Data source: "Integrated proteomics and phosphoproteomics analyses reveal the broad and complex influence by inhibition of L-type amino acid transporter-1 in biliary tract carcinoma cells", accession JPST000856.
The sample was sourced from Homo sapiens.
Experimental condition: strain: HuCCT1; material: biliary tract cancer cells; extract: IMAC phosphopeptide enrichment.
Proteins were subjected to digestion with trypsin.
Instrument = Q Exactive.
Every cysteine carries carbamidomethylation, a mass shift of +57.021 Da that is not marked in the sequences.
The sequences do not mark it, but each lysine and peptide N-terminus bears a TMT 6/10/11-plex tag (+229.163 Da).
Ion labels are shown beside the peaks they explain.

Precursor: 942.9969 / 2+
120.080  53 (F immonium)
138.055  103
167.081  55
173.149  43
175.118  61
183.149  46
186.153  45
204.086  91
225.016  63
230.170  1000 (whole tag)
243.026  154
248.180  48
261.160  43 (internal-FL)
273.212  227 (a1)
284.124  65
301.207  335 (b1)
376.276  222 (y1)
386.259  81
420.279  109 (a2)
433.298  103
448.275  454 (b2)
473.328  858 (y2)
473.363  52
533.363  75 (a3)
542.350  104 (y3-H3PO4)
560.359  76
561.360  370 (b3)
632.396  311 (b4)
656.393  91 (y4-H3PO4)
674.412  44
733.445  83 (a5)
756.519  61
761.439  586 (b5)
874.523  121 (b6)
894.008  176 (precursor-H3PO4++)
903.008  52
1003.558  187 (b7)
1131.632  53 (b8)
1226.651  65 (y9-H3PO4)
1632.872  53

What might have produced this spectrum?
AFLAELEQNS[Phospho]PK [0.99]

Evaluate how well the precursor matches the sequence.
Against the calculated m/z of 942.9973, the error is -0.4 ppm.

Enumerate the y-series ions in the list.
y1 and y2.

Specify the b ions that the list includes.
b1, b2, b3, b4, b5, b6, b7 and b8.

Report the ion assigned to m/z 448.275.
m/z 448.275 is b2: the first 2 residues (AF), charge 1+.